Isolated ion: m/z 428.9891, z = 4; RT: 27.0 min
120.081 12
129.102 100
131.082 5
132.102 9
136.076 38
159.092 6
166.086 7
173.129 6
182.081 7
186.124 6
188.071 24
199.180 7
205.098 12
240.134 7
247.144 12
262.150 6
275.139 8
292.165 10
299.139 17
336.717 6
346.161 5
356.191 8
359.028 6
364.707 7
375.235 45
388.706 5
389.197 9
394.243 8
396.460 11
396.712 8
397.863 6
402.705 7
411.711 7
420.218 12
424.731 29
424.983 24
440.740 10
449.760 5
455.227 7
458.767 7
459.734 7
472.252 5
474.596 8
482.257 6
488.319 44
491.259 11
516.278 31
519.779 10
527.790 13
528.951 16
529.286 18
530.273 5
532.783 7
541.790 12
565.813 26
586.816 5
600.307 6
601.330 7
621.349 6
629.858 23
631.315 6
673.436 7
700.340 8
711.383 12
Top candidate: KYYKVDENGKISRL - very strong, 99%
PTMs: none
Elemental formula: C77H125N21O23
Calculated monoisotopic mass: 1711.9257 Da
Explained intensity: 45%
Protein: Ubiquitin-ribosomal protein eS31 fusion protein (RPS27A, P62979)
Location: 104-117
Taxon: Homo sapiens
Interpreted peaks: 375.235 y3; 488.319 y4; 136.076 Y immonium; 516.278 y9++; 424.731 precursor-NH3++++; 565.813 y10++; 424.983 precursor-NH3++++ 13C; 629.858 y11++; 529.286 y13+++ 13C; 528.951 y13+++; 292.165 b2; 132.102 y1; 275.139 b2-NH3; 474.596 y12+++; 394.243 y7++; 673.436 y6; 455.227 b3; 458.767 y8++; 186.124 internal-GK; 621.349 y11-NH3++; 449.760 y8-H2O++

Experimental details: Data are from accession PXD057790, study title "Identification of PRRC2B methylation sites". Organism of origin: Homo sapiens. Recorded for this sample: strain: HEK 293T; extract: chymotrypsin digest. Digestion enzyme: chymotrypsin. Data were collected with HCD fragmentation on Q Exactive.